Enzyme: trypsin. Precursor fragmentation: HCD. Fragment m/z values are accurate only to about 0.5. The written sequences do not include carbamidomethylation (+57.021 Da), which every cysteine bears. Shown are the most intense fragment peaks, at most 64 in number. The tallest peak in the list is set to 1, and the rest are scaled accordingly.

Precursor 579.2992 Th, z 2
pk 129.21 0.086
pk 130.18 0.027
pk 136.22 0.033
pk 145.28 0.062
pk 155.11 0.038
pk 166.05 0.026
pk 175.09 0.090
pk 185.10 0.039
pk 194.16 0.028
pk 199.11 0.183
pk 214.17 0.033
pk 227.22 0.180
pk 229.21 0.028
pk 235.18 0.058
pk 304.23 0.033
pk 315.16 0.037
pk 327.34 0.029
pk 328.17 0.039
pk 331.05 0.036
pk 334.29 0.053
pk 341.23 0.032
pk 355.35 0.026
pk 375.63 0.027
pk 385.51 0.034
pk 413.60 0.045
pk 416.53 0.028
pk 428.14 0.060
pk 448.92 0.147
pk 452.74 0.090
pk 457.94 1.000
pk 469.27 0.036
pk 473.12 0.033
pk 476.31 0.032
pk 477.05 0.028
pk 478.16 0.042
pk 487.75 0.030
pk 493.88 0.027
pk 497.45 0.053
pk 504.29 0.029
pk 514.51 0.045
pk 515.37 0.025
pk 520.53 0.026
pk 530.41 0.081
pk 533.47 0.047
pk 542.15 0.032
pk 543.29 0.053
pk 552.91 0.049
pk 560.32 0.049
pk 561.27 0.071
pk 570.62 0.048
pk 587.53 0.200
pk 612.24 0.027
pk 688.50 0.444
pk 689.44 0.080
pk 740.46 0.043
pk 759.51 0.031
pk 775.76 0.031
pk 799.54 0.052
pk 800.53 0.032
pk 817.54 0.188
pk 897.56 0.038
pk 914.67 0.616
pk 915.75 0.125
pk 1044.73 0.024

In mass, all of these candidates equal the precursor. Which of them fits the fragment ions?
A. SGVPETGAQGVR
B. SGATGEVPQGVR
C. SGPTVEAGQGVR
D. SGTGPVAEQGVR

Best fit: A
b and y ions matched: 10 for A, 4 for B, 4 for C and 5 for D.

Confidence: 0.99
Peak annotations: 457.94 = y(9)(2+), 914.67 = y(9), 688.50 = y(7), 587.53 = y(6), 817.54 = y(8), 227.22 = b(3)-NH3, 448.92 = y(9)-H2O(2+), 915.75 = y(9) isotope, 175.09 = y(1), 530.41 = y(5), 689.44 = y(7) isotope, 145.28 = b(2), 897.56 = y(9)-NH3, 341.23 = b(4)